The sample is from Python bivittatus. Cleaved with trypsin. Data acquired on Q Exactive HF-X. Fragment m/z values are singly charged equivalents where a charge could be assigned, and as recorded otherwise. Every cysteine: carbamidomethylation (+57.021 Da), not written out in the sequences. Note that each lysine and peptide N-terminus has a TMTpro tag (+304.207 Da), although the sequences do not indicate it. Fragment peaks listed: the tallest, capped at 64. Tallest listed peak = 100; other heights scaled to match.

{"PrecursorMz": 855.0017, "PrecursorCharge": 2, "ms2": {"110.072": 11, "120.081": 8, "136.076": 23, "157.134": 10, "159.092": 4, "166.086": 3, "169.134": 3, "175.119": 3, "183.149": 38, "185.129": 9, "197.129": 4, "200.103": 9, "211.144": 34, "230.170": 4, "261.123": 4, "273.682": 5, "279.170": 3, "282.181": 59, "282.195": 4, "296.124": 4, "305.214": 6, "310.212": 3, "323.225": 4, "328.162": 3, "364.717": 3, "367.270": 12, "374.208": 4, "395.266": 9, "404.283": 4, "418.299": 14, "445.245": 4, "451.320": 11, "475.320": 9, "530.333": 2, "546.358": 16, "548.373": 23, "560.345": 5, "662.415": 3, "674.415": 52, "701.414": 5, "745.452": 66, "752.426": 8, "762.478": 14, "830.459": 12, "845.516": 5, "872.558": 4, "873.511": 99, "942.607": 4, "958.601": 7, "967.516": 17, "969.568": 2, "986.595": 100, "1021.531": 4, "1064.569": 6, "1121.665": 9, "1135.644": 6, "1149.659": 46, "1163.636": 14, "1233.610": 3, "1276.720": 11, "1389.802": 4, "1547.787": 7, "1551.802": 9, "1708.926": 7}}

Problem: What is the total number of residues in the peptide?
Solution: 12 residues.

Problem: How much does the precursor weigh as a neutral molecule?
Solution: 1707.989 Da, obtained as 2 × (m/z − 1.00728).

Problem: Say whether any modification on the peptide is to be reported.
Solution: No, there is none to report.

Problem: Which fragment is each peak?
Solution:
166.086,y1+ +F
279.170,y2+ +I
560.345,y5+ +PIA
1163.636,y10+
418.299,b1+ +L
546.358,b2+ +Q
674.415,b3+ +Q
745.452,b4+ +A
873.511,b5+ +Q
986.595,b6+ +L
1149.659,b7+ +Y
969.568,b6-NH3+
845.516,a5+
958.601,a6+
1121.665,a7+
157.134,internal IA-CO
183.149,internal PI-CO
185.129,internal IA
200.103,internal QA
211.144,internal PI
261.123,internal YP
282.181,internal PIA
328.162,internal QQA
374.208,internal LYP
395.266,internal PIAI
445.245,internal YPIA
120.081,imm F
136.076,imm Y
305.214,whole tag

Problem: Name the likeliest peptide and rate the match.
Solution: LQQAQLYPIAIF
Est. probability: 0.99

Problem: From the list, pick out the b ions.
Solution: b1, b2, b3, b4, b5, b6 and b7.

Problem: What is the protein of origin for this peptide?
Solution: Disks large homolog 3 (LOC103064346, A0A9F5IUM1), residues 902 to 913.

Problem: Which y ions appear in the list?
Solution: y1, y2, y5 and y10.

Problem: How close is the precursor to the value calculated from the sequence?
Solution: m/z (calc) = 855.0015; error = +0.2 ppm.